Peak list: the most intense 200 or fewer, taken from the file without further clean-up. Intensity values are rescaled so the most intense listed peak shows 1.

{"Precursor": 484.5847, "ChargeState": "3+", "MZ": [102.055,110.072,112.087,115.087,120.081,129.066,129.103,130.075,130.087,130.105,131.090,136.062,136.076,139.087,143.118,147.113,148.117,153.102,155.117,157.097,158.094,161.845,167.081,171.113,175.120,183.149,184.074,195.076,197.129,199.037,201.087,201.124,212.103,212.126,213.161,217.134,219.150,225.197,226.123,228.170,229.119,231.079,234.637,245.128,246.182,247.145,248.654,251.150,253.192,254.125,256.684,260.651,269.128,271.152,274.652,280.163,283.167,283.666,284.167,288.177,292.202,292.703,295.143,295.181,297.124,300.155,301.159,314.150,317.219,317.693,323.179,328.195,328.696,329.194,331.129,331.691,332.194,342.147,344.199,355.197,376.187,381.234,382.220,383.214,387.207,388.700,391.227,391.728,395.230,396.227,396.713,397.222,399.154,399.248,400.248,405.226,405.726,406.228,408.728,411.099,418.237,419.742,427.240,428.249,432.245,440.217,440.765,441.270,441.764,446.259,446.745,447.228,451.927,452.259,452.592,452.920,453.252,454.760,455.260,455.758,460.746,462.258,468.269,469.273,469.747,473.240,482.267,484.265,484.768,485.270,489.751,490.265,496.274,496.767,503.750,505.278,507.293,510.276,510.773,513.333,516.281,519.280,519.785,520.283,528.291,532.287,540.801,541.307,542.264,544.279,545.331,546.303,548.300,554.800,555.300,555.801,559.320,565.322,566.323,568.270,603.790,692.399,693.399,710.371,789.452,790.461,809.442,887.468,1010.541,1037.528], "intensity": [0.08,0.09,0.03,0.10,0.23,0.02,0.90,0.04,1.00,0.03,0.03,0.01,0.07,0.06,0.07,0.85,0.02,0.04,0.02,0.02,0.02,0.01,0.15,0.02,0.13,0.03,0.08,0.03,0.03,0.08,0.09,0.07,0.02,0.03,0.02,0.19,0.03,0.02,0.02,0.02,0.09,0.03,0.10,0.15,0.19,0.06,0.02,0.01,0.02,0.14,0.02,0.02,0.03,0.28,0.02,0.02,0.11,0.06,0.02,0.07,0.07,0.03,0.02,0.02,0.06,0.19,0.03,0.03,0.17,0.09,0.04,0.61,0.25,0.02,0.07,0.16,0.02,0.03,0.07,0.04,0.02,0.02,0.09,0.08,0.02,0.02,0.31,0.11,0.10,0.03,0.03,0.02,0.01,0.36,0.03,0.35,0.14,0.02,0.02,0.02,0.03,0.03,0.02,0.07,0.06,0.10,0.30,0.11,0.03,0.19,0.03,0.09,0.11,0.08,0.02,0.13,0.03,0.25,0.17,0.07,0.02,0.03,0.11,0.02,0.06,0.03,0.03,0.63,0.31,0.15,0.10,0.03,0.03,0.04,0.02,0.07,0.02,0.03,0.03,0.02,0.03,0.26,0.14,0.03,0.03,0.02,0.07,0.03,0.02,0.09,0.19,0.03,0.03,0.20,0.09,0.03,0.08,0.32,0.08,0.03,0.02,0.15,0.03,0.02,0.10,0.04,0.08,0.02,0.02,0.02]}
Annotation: imm. E at 102.055; imm. R-NH3 at 112.087; imm. F at 120.081; y1-H2O at 129.103; y1-NH3 at 130.087; y1-H2O M+1 at 130.105; y1-NH3 M+1 at 131.090; int AV-CO at 143.118; y1 at 147.113; y1 M+1 at 148.117; int AV at 171.113; int EA at 201.087; int VE-CO at 201.124; int PF-CO at 217.134; int FV-CO at 219.150; y2-H2O at 228.170; int VE at 229.119; int PF at 245.128; y2 at 246.182; int FV at 247.145; b4++ at 248.654; b2-NH3 at 254.125; b2 at 271.152; b5-H3PO4++ at 283.167; b5-H3PO4++ M+1 at 283.666; b5-H3PO4++ M+2 at 284.167; int VEA at 300.155; int VEA M+1 at 301.159; y3 at 317.219; b6-H3PO4++ at 331.691; b6-H3PO4++ M+1 at 332.194; int PFV at 344.199; int FVE at 376.187; b3-H2O at 381.234; b3-NH3 at 382.220; y7++ at 395.230; b3 at 399.248; b3 M+1 at 400.248; b7-H3PO4++ at 405.226; b7-H3PO4++ M+1 at 405.726; b7-H3PO4++ M+2 at 406.228; y4-H2O at 428.249; y4 at 446.259; int FVEA at 447.228; precursor-H3PO4+++ at 451.927; precursor-H3PO4+++ M+1 at 452.259; precursor-H3PO4+++ M+2 at 452.592; b8-H3PO4++ at 454.760; b8-H3PO4++ M+1 at 455.260; b8-H3PO4++ M+2 at 455.758; int PFVE at 473.240; b8++ at 503.750; b9-H3PO4++ at 519.280; b9-H3PO4++ M+1 at 519.785; b9-H3PO4++ M+2 at 520.283; int PFVEA at 544.279; y5 at 545.331; b10-H3PO4++ at 554.800; b10-H3PO4++ M+1 at 555.300; b10-H3PO4++ M+2 at 555.801; b5-H3PO4 at 565.322; b5-H3PO4 M+1 at 566.323; b9++ at 568.270; b10++ at 603.790; y6 at 692.399; y6 M+1 at 693.399; y7 at 789.452; y7 M+1 at 790.461; b7-H3PO4 at 809.442
Sequence: NRKPS(+79.97)PFVEAVK
Estimated probability: 99%
Formula: C62H103N18O20P | Theoretical neutral mass: 1450.7334 Da | Cleavages seen: 10 of 11 | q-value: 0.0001 | Organism: Neurospora crassa

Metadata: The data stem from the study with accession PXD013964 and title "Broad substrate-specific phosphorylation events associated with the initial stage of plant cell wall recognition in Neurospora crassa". The biological source of the sample is Neurospora crassa. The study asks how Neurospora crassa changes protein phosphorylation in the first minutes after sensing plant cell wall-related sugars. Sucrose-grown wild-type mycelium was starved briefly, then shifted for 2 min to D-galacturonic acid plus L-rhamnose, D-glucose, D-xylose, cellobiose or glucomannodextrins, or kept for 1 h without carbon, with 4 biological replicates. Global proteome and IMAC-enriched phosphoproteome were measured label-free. Sample details: strain: FGSC 2489; genotype: wild type; medium: Vogel's salts, pre-grown on 2% sucrose; treatment: D-xylose; dose: 2 mM; time: 2 minute; extract: IMAC phosphopeptide enrichment. Proteins were digested with trypsin. Which instrument? Q Exactive.